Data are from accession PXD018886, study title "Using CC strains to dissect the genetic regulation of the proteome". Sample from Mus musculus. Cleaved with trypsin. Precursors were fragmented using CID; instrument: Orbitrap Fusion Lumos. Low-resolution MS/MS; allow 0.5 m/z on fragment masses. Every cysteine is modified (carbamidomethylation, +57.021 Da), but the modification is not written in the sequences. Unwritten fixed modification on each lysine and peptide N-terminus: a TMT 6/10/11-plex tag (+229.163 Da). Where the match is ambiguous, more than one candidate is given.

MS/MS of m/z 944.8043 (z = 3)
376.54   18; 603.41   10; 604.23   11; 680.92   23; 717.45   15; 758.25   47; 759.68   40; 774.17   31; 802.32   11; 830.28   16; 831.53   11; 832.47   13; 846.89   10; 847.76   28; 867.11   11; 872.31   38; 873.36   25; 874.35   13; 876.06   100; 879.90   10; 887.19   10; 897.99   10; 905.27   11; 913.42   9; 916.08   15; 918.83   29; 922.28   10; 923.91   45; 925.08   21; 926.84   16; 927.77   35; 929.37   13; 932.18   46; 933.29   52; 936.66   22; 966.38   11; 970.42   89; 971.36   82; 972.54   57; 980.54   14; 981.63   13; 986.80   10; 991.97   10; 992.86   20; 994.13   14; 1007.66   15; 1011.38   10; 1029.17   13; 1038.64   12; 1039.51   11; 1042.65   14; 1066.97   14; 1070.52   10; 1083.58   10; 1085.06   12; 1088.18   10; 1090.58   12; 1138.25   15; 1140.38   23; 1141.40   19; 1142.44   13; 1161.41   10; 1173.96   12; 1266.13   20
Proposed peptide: GM(+15.99)QVINPMGWDAFGLPAENAAIER
Estimated probability: 0.50
Alternative assignments: GMQVINPM(+15.99)GWDAFGLPAENAAIER 0.35
Protein's organism: Mus musculus
Peak labels (first sequence):
- 802.32: y7
- 970.42: y9
- 1083.58: y10
- 1140.38: y11
- 830.28: y15^2
- 774.17: b5
- 846.89: b13^2
- 932.18: b15^2
- 980.54: b16^2
- 1141.40: y11 iso1